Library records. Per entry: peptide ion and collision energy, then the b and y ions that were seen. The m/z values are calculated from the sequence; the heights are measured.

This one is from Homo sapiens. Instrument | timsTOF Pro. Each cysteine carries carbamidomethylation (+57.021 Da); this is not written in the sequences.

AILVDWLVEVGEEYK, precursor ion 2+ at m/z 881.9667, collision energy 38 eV
<pre>
[568.261, 100%] "y4"
[625.283, 92%] "y5"
[397.281, 64%] "b4"
[512.308, 62%] "b5"
[698.387, 62%] "b6"
[1065.546, 56%] "y9"
[298.213, 47%] "b3"
[811.471, 34%] "b7"
[952.462, 32%] "y8"
[1138.651, 29%] "b10"
[1039.582, 27%] "b9"
[724.351, 21%] "y6"
[910.540, 15%] "b8"
[853.394, 7%] "y7"
</pre>

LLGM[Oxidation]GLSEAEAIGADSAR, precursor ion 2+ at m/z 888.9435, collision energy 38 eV
<pre>
[889.437, 100%] "y9"
[488.254, 69%] "b5"
[448.215, 64%] "y4"
[576.274, 63%] "y6"
[601.338, 62%] "b6"
[888.450, 55%] "b9"
[519.252, 53%] "y5"
[760.395, 40%] "y8"
[817.412, 38%] "b8"
[689.358, 35%] "y7"
[1089.517, 35%] "y11"
[1201.613, 34%] "b12"
[1289.633, 27%] "y13"
[1088.529, 24%] "b11"
[1176.549, 21%] "y12"
[688.370, 14%] "b7"
[960.474, 14%] "y10"
</pre>

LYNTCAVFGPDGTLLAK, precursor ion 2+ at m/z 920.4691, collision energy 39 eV
<pre>
[602.387, 100%] "y6"
[391.198, 91%] "b3"
[723.313, 90%] "b6"
[1018.557, 87%] "y10"
[822.381, 85%] "b7"
[652.276, 82%] "b5"
[871.488, 75%] "y9"
[1348.693, 73%] "y13"
[277.155, 71%] "b2"
[444.318, 57%] "y4"
[1026.471, 53%] "b9"
[331.234, 41%] "y3"
[492.245, 41%] "b4"
[969.450, 39%] "b8"
[1117.625, 29%] "y11"
[1188.662, 17%] "y12"
[814.467, 15%] "y8"
</pre>